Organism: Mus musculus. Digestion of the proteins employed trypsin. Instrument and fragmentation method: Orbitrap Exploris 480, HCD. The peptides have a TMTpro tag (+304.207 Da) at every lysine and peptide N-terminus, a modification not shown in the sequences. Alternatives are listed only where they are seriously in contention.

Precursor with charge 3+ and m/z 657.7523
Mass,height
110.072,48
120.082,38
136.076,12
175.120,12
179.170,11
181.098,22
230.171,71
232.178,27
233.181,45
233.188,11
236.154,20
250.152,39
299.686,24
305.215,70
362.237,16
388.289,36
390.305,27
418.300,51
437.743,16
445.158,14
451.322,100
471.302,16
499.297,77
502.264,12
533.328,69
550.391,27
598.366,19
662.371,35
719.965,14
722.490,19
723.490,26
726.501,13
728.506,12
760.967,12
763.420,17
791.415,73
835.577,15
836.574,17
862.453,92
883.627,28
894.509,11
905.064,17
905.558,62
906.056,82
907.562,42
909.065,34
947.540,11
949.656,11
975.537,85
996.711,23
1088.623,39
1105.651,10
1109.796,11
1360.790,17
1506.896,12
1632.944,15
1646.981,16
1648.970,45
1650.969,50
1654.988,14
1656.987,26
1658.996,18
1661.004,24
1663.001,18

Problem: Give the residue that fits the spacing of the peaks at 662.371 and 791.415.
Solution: Difference 129.044, in line with glutamate (E) (residue mass 129.043).

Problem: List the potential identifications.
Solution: {"LDEEALLKK": 0.99}

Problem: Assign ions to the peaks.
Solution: 305.215: intact tag; 390.305: a1; 418.300: b1; 445.158: int DEEA; 451.322: y1; 533.328: b2; 662.371: b3; 719.965: y7(2+); 760.967: b8(2+); 763.420: a4; 791.415: b4; 862.453: b5; 883.627: y2; 947.540: a6; 975.537: b6; 996.711: y3; 1088.623: b7; 1109.796: y4

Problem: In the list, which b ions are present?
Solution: b1, b2, b3, b4, b5, b6, b7 and b8.

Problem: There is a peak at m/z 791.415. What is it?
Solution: m/z 791.415 = b4; the first 4 residues (LDEE), charge 1+.